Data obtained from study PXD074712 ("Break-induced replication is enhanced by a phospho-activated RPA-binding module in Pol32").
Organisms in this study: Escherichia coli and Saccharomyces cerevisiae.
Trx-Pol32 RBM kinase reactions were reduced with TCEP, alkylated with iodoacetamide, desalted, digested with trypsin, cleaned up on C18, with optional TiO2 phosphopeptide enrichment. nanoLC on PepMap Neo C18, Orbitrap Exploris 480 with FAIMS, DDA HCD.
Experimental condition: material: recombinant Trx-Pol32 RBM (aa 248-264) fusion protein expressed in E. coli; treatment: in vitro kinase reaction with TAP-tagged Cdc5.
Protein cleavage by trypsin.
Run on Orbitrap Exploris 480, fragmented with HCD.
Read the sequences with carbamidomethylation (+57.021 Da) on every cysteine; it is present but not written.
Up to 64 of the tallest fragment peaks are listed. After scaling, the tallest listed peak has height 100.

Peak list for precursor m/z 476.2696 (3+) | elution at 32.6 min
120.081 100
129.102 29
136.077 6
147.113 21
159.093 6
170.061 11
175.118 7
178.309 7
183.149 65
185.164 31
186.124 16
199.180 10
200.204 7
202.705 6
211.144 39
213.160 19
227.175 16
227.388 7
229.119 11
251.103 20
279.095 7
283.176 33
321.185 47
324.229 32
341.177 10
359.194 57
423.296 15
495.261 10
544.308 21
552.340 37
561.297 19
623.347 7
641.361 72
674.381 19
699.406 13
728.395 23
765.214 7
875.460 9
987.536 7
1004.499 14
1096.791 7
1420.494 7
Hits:
#1 PLLVEFSPGKPDK | 99%
Mods: none; Calculated mass: 1425.7868 Da; Mass error: +0.1 ppm; Bond coverage: 9 of 12; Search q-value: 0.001; Protein: UPF0294 protein YafD (yafD, P0A8U4); Precursor neutral mass: 1425.787 Da
Explained peaks: [(120.081, "immonium F"), (129.102, "y1-H2O"), (147.113, "y1"), (183.149, "a2"), (185.164, "internal-LV-CO"), (186.124, "internal-GK"), (199.180, "internal-LL-CO"), (211.144, "b2"), (213.160, "internal-LV"), (227.175, "internal-LL"), (229.119, "internal-VE"), (283.176, "internal-PGK"), (321.185, "y6++"), (324.229, "b3"), (359.194, "y3"), (423.296, "b4"), (544.308, "y5"), (552.340, "b5"), (623.347, "y6-H2O"), (641.361, "y6"), (699.406, "b6"), (728.395, "y7"), (875.460, "y8"), (1004.499, "y9")]